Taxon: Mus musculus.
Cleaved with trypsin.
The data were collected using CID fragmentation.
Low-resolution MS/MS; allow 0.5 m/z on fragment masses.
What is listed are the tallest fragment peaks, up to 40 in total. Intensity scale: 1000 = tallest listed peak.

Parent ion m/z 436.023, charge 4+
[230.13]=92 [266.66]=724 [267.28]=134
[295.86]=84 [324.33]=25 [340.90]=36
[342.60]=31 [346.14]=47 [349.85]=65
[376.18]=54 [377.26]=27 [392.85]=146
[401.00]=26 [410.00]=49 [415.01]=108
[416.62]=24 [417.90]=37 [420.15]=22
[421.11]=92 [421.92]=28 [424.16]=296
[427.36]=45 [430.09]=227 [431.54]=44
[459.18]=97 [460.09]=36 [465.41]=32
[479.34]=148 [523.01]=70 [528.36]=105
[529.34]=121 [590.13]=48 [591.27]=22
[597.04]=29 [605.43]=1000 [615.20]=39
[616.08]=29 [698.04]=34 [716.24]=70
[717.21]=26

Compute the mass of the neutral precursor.
It comes to 1740.063 Da, via (m/z − 1.00728) × 4.

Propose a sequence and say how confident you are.
[TMT6plex]-K[TMT6plex]QIEHDK[TMT6plex]R (high)

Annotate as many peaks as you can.
266.66 is y2^2, 392.85 is y4^2, 415.01 is b3^2, 479.34 is b4^2, 605.43 is b6^2